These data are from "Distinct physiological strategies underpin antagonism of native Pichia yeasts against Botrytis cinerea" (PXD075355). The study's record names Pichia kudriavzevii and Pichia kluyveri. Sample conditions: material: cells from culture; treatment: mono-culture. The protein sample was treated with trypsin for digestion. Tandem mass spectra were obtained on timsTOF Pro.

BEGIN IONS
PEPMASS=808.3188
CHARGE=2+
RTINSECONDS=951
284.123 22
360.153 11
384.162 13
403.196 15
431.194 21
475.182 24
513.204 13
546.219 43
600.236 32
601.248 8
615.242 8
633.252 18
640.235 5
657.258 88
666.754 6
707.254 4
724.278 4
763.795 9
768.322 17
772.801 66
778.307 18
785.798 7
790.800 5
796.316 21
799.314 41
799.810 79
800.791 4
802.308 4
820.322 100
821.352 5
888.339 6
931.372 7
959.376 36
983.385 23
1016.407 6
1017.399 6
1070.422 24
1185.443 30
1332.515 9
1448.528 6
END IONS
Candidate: APDFDSYYGSENNH
Estimated confidence: very strong
Theoretical neutral mass: 1614.6223 Da
Precursor error: +0.5 ppm
Explained intensity: 93%
Cleavages seen: 11 of 13
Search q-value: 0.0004
Protein: Peptidase A1 domain-containing protein (DAPK24_013060, A0AAV5QZR7)
Location: 705-718
Measured neutral mass: 1614.623 Da
Ions assigned: 384.162 -> y(3); 513.204 -> y(4); 600.236 -> y(5); 657.258 -> y(6); 820.322 -> y(7); 983.385 -> y(8); 1070.422 -> y(9); 1185.443 -> y(10); 1332.515 -> y(11); 666.754 -> y(11)++; 724.278 -> y(12)++; 772.801 -> y(13)++; 284.123 -> b(3); 431.194 -> b(4); 546.219 -> b(5); 633.252 -> b(6); 796.316 -> b(7); 959.376 -> b(8); 1016.407 -> b(9); 640.235 -> y(6)-NH3; 802.308 -> y(7)-H2O; 763.795 -> y(13)-H2O++; 615.242 -> b(6)-H2O; 778.307 -> b(7)-H2O; 403.196 -> a(4); 768.322 -> a(7); 799.314 -> p-H2O++; 799.810 -> p-NH3++; 360.153 -> int PDF; 475.182 -> int PDFD